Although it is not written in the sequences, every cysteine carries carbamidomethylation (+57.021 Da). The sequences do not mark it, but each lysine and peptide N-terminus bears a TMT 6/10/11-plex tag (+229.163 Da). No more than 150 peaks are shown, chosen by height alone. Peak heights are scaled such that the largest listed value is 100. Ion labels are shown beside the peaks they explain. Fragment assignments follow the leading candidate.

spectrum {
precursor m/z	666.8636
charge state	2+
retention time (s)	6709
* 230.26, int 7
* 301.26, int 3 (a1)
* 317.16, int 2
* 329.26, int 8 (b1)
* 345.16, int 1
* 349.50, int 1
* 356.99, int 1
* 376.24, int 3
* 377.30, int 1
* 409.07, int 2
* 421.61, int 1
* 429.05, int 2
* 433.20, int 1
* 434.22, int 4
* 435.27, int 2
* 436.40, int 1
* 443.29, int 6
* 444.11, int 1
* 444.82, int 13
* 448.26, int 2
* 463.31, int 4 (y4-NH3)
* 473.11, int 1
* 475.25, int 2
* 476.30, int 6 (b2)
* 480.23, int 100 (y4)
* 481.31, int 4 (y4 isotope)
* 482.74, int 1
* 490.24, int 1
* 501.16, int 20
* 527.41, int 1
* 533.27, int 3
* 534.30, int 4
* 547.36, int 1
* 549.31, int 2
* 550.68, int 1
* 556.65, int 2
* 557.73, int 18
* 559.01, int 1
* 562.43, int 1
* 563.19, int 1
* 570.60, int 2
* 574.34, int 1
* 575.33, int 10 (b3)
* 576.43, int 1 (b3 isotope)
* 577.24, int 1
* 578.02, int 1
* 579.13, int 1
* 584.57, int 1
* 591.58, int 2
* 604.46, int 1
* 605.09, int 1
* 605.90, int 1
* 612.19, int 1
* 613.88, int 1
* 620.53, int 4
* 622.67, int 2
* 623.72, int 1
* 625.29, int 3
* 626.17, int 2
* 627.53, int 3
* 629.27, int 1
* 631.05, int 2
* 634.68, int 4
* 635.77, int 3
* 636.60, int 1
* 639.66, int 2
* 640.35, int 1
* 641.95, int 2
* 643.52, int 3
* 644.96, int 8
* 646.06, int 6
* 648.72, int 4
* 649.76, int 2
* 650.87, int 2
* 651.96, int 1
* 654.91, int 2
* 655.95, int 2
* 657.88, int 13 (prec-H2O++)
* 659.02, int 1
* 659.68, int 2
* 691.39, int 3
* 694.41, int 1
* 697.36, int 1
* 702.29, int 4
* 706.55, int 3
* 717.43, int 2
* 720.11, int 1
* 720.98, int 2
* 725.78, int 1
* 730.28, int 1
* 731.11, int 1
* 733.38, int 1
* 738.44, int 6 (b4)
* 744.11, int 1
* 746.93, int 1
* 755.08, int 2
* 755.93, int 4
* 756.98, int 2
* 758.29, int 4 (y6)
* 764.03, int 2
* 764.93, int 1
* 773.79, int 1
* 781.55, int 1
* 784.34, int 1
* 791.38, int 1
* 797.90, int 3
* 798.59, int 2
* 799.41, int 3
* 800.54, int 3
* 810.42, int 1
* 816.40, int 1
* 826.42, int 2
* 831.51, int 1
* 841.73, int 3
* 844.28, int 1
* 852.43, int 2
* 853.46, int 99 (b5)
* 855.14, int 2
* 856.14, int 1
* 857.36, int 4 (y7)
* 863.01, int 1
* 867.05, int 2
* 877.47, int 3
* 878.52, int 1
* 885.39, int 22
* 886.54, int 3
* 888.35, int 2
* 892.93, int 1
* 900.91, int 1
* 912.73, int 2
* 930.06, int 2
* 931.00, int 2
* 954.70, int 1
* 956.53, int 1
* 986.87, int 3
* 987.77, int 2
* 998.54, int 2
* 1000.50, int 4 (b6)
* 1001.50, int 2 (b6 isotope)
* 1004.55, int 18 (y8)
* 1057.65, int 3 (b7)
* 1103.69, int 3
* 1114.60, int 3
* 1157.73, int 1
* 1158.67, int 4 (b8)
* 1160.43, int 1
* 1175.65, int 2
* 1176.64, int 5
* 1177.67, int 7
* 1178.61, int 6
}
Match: VFVYDFGTR
Match confidence: near certain, 99%
PTMs: only the fixed ones | Calculated mass: 1331.7077 Da | Bond coverage: 8 of 8 | Protein's organism: Paratrimastix pyriformis | Measured neutral mass: 1331.713 Da | Order taken from the database: none

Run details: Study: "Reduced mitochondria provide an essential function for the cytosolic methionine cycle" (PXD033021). The biological material was derived from Paratrimastix pyriformis. Conditions of this sample: material: cells; tmt channels: differential centrifugation subcellular fractions (LOPIT). Proteins were digested with trypsin. Instrument and fragmentation method: Orbitrap Fusion, CID. Low-resolution MS/MS; allow 0.5 m/z on fragment masses.